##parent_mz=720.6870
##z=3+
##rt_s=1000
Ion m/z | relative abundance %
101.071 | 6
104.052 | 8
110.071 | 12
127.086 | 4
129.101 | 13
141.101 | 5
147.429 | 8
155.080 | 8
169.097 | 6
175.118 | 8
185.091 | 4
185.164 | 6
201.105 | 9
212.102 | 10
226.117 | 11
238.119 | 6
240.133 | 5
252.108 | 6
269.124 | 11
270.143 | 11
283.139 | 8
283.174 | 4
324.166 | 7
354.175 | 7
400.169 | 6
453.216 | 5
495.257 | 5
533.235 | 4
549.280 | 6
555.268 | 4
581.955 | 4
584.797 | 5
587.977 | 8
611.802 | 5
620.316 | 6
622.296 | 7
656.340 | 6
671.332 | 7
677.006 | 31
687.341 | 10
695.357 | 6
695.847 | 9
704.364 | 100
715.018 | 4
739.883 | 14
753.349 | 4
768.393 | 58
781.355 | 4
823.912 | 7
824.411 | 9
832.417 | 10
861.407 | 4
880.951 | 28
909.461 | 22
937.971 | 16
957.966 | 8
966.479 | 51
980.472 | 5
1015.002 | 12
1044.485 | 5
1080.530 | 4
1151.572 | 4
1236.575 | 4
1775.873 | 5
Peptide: MPGGGPQGAPAAAGGGGVSHRAGSR
Confidence: 0.99
Chemical formula: C87H142N34O29S
Cleavages seen: 13 of 24
Neutral mass: 2159.039 Da
Stretches of unproven order: P10-A11, G14-S24
Explained peaks: 175.118: y1, 549.280: y12++, 584.797: y13++, 620.316: y14++, 704.364: y16++, 739.883: y17++, 768.393: y18++, 832.417: y19++, 880.951: y20++, 909.461: y21++, 937.971: y22++, 966.479: y23++, 1015.002: y24++, 677.006: y24+++, 400.169: b5, 753.349: b9, 1080.530: y12-NH3, 1151.572: y13-NH3, 611.802: y14-NH3++, 695.357: y16-H2O++, 695.847: y16-NH3++, 823.912: y19-NH3++, 957.966: y23-NH3++, 201.105: a2, 715.018: prec-NH3+++, 127.086: int(PG-CO), 141.101: int(AP-CO), 155.080: int(PG), 169.097: int(AP), 212.102: int(PGG), 226.117: int(PQ), 240.133: int(APA), 269.124: int(PGGG), 283.139: int(GPQ), 324.166: int(VSH), 354.175: int(PQGA), 101.071: immonium Q, 104.052: immonium M, 110.071: immonium H, 824.411: y19-NH3++ isotope

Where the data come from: Conditions of this sample: run type: standard. How were the ions fragmented? By HCD. Material: synthetic peptides.